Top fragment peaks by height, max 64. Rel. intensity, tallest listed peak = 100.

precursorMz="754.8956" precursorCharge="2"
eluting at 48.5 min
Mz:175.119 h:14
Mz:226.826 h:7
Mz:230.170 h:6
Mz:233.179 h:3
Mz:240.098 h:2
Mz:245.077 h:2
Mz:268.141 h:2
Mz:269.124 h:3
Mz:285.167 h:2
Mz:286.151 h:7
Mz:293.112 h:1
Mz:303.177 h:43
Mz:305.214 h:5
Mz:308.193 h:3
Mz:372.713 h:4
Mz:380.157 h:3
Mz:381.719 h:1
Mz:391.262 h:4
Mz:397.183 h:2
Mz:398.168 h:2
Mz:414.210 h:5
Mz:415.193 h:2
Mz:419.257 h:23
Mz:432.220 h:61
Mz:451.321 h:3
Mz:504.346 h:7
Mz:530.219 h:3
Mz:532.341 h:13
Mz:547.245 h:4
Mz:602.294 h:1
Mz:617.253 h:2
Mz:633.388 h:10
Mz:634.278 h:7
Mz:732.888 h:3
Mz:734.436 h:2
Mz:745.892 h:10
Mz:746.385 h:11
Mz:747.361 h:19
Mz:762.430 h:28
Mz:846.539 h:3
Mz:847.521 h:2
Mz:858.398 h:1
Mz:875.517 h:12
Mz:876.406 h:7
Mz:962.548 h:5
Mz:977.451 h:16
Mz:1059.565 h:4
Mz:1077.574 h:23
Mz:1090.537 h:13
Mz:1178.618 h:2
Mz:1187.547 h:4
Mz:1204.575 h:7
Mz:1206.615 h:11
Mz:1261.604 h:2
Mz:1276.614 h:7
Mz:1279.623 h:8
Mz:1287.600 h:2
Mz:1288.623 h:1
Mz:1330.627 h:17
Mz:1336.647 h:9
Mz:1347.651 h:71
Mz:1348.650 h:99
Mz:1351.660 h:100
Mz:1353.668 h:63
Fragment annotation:
175.119 → y1
303.177 → y2
432.220 → y3
547.245 → y4
634.278 → y5
747.361 → y6
876.406 → y7
977.451 → y8
1090.537 → y9
419.257 → b1
532.341 → b2
633.388 → b3
762.430 → b4
875.517 → b5
962.548 → b6
1077.574 → b7
1206.615 → b8
285.167 → y2-H2O
286.151 → y2-NH3
414.210 → y3-H2O
415.193 → y3-NH3
530.219 → y4-NH3
617.253 → y5-NH3
858.398 → y7-H2O
1059.565 → b7-H2O
391.262 → a1
504.346 → a2
734.436 → a4
847.521 → a5
1178.618 → a8
745.892 → p-H2O 2+
746.385 → p-NH3 2+
245.077 → int(DE)
305.214 → intact tag
Top hit: [+304.2071]-NITELSDEQR
Estimated confidence: firm
Other contenders: n/a
Modified residues: a TMTpro tag on the N-terminus | Calculated monoisotopic mass: 1507.7803 Da | Precursor error: -2.4 ppm | Protein: Probable transcriptional regulatory protein Bd1964 (Bd1964, P62033) | Position in protein: 200-209 | Organism: Bdellovibrio bacteriovorus | Order not fixed by the main ion series: none

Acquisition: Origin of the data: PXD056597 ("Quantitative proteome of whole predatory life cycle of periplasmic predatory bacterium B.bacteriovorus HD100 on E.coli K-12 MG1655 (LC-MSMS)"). Source organism: Bdellovibrio bacteriovorus HD100. Digestion enzyme: trypsin. Instrument of acquisition: Orbitrap Fusion Lumos.